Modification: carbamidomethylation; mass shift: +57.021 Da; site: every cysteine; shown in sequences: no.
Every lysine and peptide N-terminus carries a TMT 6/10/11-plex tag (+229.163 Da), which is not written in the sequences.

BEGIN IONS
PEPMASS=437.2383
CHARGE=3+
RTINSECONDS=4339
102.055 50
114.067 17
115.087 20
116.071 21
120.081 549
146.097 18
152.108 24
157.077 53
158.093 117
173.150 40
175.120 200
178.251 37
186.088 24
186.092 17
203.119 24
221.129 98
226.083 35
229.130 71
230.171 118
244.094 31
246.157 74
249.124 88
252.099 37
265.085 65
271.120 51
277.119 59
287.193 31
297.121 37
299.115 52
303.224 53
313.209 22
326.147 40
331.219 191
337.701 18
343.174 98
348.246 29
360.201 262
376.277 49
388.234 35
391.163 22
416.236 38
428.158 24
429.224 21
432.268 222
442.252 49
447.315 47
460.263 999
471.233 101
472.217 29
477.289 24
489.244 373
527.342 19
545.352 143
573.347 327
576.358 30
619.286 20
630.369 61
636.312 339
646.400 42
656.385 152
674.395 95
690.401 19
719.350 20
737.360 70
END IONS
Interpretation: TELTFENAR (0.99)
Formula: C54[13C]4H93N14[15N]O19; Monoisotopic mass: 1308.6877 Da; Precursor error: +4.1 ppm; Share of listed intensity explained: 83%; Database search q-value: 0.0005
Peak assignments: 175.120 y1 | 246.157 y2 | 360.201 y3 | 489.244 y4 | 636.312 y5 | 737.360 y6 | 331.219 b1 | 460.263 b2 | 573.347 b3 | 674.395 b4 | 158.093 y1-NH3 | 229.130 y2-NH3 | 343.174 y3-NH3 | 471.233 y4-H2O | 472.217 y4-NH3 | 619.286 y5-NH3 | 719.350 y6-H2O | 442.252 b2-H2O | 656.385 b4-H2O | 303.224 a1 | 432.268 a2 | 545.352 a3 | 646.400 a4 | 186.088 internal-NA | 221.129 internal-TF-CO | 226.083 internal-EN-H2O | 244.094 internal-EN | 249.124 internal-TF | 277.119 internal-FE | 391.163 internal-FEN | 102.055 imm E | 120.081 imm F | 230.171 intact tag

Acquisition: Sample origin: Desulfitobacterium hafniense DCB-2. Experimental condition: strain: DCB-2; material: cells; extract: OFF-Gel peptide fraction; fraction: 02. The proteins underwent trypsin digestion. Spectra were acquired by HCD fragmentation; the instrument was Orbitrap Fusion Lumos.